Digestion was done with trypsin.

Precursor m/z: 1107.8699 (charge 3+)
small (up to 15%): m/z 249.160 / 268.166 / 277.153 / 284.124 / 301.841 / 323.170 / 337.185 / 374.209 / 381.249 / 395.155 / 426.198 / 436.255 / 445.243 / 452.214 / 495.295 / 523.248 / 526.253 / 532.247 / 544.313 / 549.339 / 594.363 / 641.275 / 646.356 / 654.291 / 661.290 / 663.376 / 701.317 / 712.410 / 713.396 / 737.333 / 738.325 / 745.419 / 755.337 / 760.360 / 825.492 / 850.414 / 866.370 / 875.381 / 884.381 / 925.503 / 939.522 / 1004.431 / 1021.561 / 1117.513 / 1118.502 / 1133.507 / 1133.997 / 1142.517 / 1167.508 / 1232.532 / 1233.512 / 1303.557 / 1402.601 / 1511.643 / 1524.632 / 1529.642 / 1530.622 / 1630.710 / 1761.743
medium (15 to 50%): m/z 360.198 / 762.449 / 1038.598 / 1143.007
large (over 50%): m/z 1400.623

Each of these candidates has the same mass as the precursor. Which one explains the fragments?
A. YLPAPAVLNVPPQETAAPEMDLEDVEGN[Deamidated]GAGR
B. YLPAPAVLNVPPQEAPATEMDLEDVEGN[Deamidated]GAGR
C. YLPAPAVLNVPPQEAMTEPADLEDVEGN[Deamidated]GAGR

Option C, YLPAPAVLNVPPQEAMTEPADLEDVEGN[Deamidated]GAGR.

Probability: 98%
What each peak is:
- 249.16: a2
- 268.17: int. PAV
- 277.15: b2
- 284.12: int. PAD
- 323.17: int. PPQ
- 337.19: int. PAPA
- 360.20: y4
- 374.21: b3
- 381.25: int. PAVL
- 426.20: int. PQEA
- 436.26: int. PAPAV
- 445.24: b4
- 452.21: int. PPQE
- 495.30: int. PAVLN
- 523.25: int. PPQEA
- 526.25: int. PADLE
- 532.25: y6
- 549.34: int. PAPAVL
- 594.36: int. PAVLNV
- 641.28: int. PADLED
- 654.29: int. PPQEAM
- 661.29: y7
- 712.41: b7
- 760.36: y8
- 825.49: b8
- 875.38: y9
- 939.52: b9
- 1004.43: y10
- 1021.56: b10-17
- 1038.60: b10
- 1117.51: y11
- 1133.51: y22-18^2+
- 1134.00: y22-17^2+
- 1142.52: y22^2+
- 1232.53: y12
- 1303.56: y13
- 1400.62: y14
- 1511.64: y15-18
- 1529.64: y15
- 1630.71: y16
- 1761.74: y17